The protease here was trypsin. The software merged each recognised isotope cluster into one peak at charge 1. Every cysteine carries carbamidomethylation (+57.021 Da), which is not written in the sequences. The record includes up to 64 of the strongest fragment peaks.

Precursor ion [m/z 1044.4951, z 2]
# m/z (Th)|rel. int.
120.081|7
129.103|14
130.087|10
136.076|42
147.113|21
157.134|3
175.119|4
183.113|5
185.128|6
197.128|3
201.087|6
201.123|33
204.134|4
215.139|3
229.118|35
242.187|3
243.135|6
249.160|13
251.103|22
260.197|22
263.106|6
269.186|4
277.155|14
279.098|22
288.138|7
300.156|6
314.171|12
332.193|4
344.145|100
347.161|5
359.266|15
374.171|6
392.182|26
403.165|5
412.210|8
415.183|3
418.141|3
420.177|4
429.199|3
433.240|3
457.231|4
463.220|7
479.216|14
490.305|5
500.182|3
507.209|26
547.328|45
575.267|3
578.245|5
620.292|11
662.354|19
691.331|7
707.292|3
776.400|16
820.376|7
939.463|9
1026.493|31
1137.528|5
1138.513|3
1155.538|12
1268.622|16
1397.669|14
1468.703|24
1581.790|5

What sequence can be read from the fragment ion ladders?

Precursor (2+) at m/z 1044.4951: neutral mass 2086.976 Da.

y series (read from the C-terminus; start 19.018, water plus a proton):
y1 147.113: +128.095 = K
y2 260.197: +113.084 = L/I
y3 359.266: +99.069 = V
y4 490.305: +131.039 = M
y5 547.328: +57.023 = G
y6 662.354: +115.026 = a mass that would fit D
y7 776.400: +114.046 = N
y8 939.463: +163.063 = Y
y9 1026.493: +87.030 = S
y10 1155.538: +129.045 = E
y11 1268.622: +113.084 = L/I
y12 1397.669: +129.047 = E
y13 1468.703: +71.034 = A
y14 1581.790: +113.087 = L/I
Last y ion to MH+: 506.19 = a gap of unknown composition

b series (read from the N-terminus; start 1.007, a proton):
b2 229.118: +228.111 = possibly D + L/I, or E + V, or M + P (order not shown)
b3 344.145: +115.027 = D
b4 507.209: +163.064 = Y
b5 620.292: +113.083 = L/I
b6 691.331: +71.039 = A
b7 820.376: +129.045 = E

Together the steps give <228.111>DYLAELESYN<115.026>GMVLK, with each open stretch written as its mass. Each L may be isoleucine.

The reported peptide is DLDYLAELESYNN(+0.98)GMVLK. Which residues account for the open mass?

228.111: DL, 228.111 by calculation
115.026: N(+0.98), 115.027 by calculation
The peptide's calculated mass is 2086.977 Da.

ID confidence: high, 99%
Matched peaks: 129.103: y1-H2O | 130.087: y1-NH3 | 136.076: Y immonium | 147.113: y1 | 157.134: internal LA-CO | 185.128: internal LA | 201.087: internal AE | 201.123: a2 | 215.139: internal EL-CO | 229.118: b2 | 242.187: y2-H2O | 243.135: internal EL | 249.160: internal YL-CO | 251.103: internal SY | 260.197: y2 | 277.155: internal YL | 279.098: internal DY | 288.138: internal GMV | 314.171: internal LAE | 344.145: b3 | 359.266: y3 | 392.182: internal LDY | 403.165: internal N(+0.98)GMV | 418.141: internal NN(+0.98)GM | 463.220: internal DYLA | 479.216: a4 | 490.305: y4 | 507.209: b4 | 547.328: y5 | 620.292: b5 | 662.354: y6 | 691.331: b6 | 776.400: y7 | 820.376: b7 | 939.463: y8 | 1026.493: y9 | 1137.528: y10-H2O | 1138.513: y10-NH3 | 1155.538: y10 | 1268.622: y11 | 1397.669: y12 | 1468.703: y13 | 1581.790: y14